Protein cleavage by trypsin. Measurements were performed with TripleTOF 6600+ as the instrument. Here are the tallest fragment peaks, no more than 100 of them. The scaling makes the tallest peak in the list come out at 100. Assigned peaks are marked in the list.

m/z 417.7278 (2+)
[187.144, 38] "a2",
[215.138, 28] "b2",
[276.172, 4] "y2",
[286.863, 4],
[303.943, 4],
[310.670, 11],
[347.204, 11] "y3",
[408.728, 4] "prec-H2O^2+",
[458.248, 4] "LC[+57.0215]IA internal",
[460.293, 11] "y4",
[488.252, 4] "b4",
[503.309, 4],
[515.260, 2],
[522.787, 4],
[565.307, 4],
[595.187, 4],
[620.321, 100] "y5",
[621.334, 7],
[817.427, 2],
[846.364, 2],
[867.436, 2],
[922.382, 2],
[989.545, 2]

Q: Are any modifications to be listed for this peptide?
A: Yes, it carries carbamidomethylation on C3.

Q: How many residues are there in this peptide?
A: Length: 7 residues.

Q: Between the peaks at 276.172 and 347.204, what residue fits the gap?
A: Subtraction gives 71.032, which matches the residue mass of alanine (A) (71.037).

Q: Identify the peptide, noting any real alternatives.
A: TLC[+57.0215]IATR - very high

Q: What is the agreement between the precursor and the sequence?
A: Using the theoretical m/z of 417.7287, one obtains an error of -2.2 ppm.

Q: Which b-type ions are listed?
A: b2 and b4.